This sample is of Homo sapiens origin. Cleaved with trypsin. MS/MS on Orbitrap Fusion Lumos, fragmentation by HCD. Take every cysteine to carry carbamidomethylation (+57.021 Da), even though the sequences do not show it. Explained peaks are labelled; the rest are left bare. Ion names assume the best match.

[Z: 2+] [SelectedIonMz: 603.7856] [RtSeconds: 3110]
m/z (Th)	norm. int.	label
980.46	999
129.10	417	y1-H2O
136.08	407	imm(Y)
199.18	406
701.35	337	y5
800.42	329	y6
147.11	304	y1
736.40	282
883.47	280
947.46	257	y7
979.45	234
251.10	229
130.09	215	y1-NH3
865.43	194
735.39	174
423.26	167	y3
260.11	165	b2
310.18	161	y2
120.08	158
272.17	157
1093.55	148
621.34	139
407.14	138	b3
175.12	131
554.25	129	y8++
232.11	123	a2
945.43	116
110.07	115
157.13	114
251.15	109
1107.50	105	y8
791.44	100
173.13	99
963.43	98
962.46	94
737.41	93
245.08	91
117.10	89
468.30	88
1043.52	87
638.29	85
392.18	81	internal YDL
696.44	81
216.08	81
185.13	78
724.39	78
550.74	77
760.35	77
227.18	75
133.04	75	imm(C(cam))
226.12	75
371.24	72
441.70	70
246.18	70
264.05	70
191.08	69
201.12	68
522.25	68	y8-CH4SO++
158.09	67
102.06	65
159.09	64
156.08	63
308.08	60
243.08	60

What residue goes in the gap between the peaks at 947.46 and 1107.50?
Gap of 160.04 observed, consistent with residue mass 160.03 for cysteine (C) with carbamidomethylation.

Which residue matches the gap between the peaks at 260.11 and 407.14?
The gap is 147.03, which matches methionine (M) with oxidation, residue mass 147.04.

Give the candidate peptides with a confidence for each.
1) VCM[Oxidation]VYDLYK [99%]